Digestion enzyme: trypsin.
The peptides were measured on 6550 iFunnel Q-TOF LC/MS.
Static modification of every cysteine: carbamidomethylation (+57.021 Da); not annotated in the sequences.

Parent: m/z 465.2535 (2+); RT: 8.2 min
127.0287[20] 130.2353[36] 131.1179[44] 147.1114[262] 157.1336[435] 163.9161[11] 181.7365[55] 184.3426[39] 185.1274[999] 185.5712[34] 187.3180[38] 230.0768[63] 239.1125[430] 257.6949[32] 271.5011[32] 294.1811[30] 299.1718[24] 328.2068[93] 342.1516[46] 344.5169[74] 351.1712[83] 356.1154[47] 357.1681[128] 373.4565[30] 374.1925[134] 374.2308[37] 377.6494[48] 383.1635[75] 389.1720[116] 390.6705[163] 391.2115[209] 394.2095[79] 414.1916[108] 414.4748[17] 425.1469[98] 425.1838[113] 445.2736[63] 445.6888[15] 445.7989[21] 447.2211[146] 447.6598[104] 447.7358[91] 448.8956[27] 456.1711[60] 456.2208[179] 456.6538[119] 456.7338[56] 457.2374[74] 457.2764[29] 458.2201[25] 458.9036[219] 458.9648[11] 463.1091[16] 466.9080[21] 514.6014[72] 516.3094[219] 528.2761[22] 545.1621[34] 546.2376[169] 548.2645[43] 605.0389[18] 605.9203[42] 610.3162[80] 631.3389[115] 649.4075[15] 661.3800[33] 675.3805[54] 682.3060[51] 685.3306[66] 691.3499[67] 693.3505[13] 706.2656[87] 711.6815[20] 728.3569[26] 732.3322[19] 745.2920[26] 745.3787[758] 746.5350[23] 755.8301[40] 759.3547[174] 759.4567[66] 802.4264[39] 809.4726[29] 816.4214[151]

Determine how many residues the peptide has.
Number of residues: 9.

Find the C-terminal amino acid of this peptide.
That is lysine (K).

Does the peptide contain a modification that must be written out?
No, there is none to report.

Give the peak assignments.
{"147.11": "y1 +K", "374.23": "y3 +QV", "445.27": "y4 +A", "516.31": "y5 +A", "631.34": "y6 +D", "745.38": "y7 +N", "816.42": "y8 +A", "185.13": "b2 +LA", "299.17": "b3 +N", "414.19": "b4 +D", "728.36": "y7-NH3", "157.13": "a2", "456.73": "precursor-NH3(2+)"}

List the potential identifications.
LANDAAQVK
Est. probability: 99%
Also possible: -

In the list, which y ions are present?
y1, y3, y4, y5, y6, y7 and y8.

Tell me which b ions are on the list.
b2, b3 and b4.

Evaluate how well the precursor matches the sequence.
theoretical_mz=465.2562; error=-5.7 ppm.

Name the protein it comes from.
ATP-dependent translocase ABCB1 (ABCB1, P08183), residues 818 to 826.